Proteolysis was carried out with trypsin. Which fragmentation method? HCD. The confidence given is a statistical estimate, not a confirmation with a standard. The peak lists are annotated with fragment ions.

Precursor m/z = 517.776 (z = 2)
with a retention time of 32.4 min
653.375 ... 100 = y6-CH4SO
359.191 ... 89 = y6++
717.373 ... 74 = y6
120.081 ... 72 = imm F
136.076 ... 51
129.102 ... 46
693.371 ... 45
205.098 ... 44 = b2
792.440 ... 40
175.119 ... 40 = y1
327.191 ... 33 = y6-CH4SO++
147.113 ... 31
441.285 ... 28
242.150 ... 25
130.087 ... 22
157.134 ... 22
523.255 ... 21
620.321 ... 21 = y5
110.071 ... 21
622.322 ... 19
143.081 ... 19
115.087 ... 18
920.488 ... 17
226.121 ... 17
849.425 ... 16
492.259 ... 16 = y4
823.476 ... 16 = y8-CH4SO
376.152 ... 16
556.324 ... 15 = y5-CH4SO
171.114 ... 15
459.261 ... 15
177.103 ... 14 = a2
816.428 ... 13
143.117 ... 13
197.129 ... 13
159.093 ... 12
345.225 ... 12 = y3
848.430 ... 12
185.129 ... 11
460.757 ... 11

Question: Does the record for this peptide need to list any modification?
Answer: Yep: oxidation on M6.

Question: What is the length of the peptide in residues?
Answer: 9 residues long.

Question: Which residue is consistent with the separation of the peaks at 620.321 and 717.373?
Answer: A gap of 97.052 fits proline (P), residue mass 97.053.

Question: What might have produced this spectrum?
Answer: FGLPQM(ox)AVR 99%